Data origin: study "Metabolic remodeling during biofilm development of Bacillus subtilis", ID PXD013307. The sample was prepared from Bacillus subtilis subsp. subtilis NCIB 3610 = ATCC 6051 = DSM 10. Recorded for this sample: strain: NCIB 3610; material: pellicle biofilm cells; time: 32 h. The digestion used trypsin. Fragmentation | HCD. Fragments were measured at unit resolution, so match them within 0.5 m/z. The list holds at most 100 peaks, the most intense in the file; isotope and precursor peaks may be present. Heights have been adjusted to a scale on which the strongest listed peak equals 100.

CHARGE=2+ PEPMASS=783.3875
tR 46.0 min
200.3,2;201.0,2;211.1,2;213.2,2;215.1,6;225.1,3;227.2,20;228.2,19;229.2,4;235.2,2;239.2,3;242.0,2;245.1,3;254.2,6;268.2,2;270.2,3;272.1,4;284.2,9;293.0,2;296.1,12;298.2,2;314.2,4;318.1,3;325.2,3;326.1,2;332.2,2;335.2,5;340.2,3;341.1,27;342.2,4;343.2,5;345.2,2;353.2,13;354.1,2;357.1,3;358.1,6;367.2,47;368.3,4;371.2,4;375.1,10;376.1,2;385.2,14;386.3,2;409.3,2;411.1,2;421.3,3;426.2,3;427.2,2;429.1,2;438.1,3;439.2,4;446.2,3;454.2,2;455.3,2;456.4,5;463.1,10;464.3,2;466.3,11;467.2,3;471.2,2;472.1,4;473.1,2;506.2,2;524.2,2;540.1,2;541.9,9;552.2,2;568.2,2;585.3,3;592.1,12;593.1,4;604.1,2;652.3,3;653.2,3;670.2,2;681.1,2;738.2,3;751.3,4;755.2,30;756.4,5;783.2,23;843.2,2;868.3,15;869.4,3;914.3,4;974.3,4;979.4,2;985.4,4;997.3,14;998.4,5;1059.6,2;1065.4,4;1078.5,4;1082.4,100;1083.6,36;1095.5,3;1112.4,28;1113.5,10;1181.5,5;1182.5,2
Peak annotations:
* 335.2 = y2 +C[+57.0215]R
* 463.1 = y3 +Q
* 592.1 = y4 +E
* 755.2 = y5 +Y
* 868.3 = y6 +I
* 997.3 = y7 +E
* 1112.4 = y8 +D
* 227.2 = b2 +IL
* 341.1 = b3 +N
* 454.2 = b4 +L
* 318.1 = y2-NH3
* 446.2 = y3-NH3
* 979.4 = y7-H2O
* 552.2 = b5-NH3
* 426.2 = a4
* 464.3 = y3 13C
* 593.1 = y4 13C
* 756.4 = y5 13C
* 869.4 = y6 13C
* 998.4 = y7 13C
* 1113.5 = y8 13C
Best match: ILNLDEIYEQC[+57.0215]R [99%]
Modified residues: carbamidomethylation on C11
Calculated monoisotopic mass: 1564.7555 Da
Mass error: +3.1 ppm
Explained intensity: 29%
Backbone bonds with an ion: 9 of 11
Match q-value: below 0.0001
Source protein: Polyketide synthase PksM (pksM, P40872)
Organism: Bacillus subtilis
Order not fixed by the main ion series: C11-R12